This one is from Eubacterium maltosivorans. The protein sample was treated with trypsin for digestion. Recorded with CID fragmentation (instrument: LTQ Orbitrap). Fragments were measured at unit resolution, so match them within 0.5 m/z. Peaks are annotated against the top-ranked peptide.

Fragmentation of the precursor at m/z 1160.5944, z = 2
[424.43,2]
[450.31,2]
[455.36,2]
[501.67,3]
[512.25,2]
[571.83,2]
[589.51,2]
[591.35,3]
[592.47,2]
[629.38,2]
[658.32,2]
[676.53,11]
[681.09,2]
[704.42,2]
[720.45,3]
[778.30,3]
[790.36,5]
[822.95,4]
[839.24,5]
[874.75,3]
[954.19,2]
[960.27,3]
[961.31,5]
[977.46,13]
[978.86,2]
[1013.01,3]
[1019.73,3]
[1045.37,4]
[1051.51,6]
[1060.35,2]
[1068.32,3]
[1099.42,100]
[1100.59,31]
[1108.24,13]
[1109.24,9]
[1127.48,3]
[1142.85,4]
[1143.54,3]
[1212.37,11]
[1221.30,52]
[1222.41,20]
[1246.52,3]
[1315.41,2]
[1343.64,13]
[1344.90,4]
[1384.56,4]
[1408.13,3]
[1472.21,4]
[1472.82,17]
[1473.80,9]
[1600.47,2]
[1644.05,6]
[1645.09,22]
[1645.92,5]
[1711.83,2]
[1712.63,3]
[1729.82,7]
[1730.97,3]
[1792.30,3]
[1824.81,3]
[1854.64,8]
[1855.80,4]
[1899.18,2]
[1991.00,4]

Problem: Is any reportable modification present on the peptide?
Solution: No reportable modification.

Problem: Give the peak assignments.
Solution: 591.35 -> b5 | 658.32 -> y6-H2O | 676.53 -> y6 | 839.24 -> y7 | 960.27 -> b8-NH3 | 977.46 -> b8 | 1099.42 -> y9 | 1100.59 -> y9 isotope | 1108.24 -> b9 | 1109.24 -> b9 isotope | 1212.37 -> y10 | 1221.30 -> b10 | 1222.41 -> b10 isotope | 1343.64 -> y11 | 1472.82 -> y12 | 1473.80 -> y12 isotope | 1711.83 -> y14-H2O | 1729.82 -> y14 | 1730.97 -> y14 isotope | 1824.81 -> y15-H2O | 1854.64 -> b15 | 1855.80 -> b15 isotope

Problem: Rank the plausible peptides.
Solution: AMQFIEKEMIPYYPLGVYK - almost certain, 99%

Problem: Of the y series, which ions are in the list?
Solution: y6, y7, y9, y10, y11, y12 and y14.

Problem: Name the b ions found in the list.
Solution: b5, b8, b9, b10 and b15.

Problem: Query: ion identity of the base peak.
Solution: m/z 1099.42, ion y9, the last 9 residues (PYYPLGVYK), charge 1+.